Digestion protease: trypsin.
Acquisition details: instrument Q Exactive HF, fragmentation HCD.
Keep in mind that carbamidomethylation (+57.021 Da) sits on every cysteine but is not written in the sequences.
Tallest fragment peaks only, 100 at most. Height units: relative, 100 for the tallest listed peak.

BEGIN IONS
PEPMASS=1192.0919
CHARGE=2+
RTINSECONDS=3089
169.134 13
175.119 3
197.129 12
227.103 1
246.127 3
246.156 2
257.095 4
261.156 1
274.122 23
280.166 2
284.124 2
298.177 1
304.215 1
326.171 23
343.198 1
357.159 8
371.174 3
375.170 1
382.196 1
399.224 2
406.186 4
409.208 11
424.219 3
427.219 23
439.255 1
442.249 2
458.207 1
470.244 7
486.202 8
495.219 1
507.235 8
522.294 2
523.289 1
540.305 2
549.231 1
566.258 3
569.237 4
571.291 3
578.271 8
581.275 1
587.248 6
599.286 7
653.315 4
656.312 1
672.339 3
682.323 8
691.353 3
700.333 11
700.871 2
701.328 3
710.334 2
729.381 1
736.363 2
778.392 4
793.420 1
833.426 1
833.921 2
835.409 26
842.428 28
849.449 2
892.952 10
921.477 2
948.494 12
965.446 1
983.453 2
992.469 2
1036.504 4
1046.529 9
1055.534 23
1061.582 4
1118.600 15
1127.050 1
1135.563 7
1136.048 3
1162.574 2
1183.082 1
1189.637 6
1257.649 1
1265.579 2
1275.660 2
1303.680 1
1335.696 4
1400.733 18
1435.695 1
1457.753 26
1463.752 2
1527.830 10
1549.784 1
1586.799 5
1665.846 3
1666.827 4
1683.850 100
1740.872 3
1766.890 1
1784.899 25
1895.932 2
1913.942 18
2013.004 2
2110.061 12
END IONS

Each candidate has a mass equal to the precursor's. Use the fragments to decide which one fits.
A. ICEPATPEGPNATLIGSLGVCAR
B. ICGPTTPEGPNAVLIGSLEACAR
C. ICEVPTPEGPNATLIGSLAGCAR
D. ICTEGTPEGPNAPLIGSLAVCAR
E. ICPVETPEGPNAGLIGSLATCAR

ICPVETPEGPNAGLIGSLATCAR, choice E. Matched b and y ions stand at 7 for A, 7 for B, 23 for C, 9 for D and 34 for E.

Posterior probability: 99%
Fragment matches: 169.134 (int PV-CO) | 175.119 (y1) | 197.129 (int PV) | 227.103 (int PE) | 246.127 (a2) | 246.156 (y2) | 274.122 (b2) | 284.124 (int PEG) | 326.171 (int PVE) | 357.159 (int CPV) | 371.174 (b3) | 406.186 (y3) | 427.219 (int PVET) | 442.249 (a4) | 470.244 (b4) | 486.202 (int CPVE) | 495.219 (int PEGPN) | 507.235 (y4) | 566.258 (int PEGPNA) | 571.291 (a5) | 578.271 (y5) | 581.275 (b5-H2O) | 599.286 (b5) | 653.315 (int PVETPE) | 672.339 (a6) | 682.323 (b6-H2O) | 691.353 (y6) | 700.333 (b6) | 700.871 (y14^2) | 729.381 (y15^2) | 778.392 (y7) | 833.426 (y17-H2O^2) | 833.921 (y17-NH3^2) | 835.409 (y8) | 842.428 (y17^2) | 892.952 (y18^2) | 948.494 (y9) | 965.446 (b9-H2O) | 983.453 (b9) | 1046.529 (y21-H2O^2) | 1055.534 (y21^2) | 1061.582 (y10) | 1118.600 (y11) | 1183.082 (prec-H2O^2) | 1189.637 (y12) | 1265.579 (b12) | 1303.680 (y13) | 1400.733 (y14) | 1435.695 (b14) | 1457.753 (y15) | 1586.799 (y16) | 1665.846 (y17-H2O) | 1666.827 (y17-NH3) | 1683.850 (y17) | 1766.890 (y18-H2O) | 1784.899 (y18) | 1895.932 (y19-H2O) | 1913.942 (y19) | 2013.004 (y20) | 2110.061 (y21)